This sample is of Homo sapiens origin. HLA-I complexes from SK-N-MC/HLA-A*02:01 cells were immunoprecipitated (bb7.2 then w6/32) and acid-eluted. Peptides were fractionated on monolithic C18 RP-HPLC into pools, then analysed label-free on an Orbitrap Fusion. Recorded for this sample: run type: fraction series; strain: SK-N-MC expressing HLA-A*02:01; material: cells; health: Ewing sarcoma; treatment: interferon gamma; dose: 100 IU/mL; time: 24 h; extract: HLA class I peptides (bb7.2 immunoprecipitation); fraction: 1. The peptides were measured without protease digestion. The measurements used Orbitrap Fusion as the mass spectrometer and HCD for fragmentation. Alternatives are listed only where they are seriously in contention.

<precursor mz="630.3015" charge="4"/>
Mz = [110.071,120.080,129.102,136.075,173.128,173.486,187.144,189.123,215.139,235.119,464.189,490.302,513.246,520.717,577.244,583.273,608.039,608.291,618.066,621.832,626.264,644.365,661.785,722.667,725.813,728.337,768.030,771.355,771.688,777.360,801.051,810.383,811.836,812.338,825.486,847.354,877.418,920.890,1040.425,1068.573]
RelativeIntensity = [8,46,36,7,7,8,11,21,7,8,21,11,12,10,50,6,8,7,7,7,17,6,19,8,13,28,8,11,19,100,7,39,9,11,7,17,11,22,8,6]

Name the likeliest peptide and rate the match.
KM(ox)WDPHNDPNAQGDAFKTLFVA, near certain

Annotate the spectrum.
110.071 is Imm-H, 120.080 is Imm-F, 187.144 is int TL-CO, 189.123 is y2, 215.139 is int TL, 235.119 is int PH, 464.189 is int DPHN, 490.302 is int FKTL, 513.246 is b4-CH4SO, 520.717 is b8(2+), 577.244 is b4, 626.264 is b10(2+), 661.785 is b11(2+), 725.813 is b12(2+), 728.337 is b19(3+), 777.360 is b20(3+), 810.383 is b21(3+), 811.836 is b14(2+), 812.338 is b14(2+) M+1, 825.486 is y7, 847.354 is b15(2+), 920.890 is b16(2+), 1040.425 is b8, 1068.573 is y10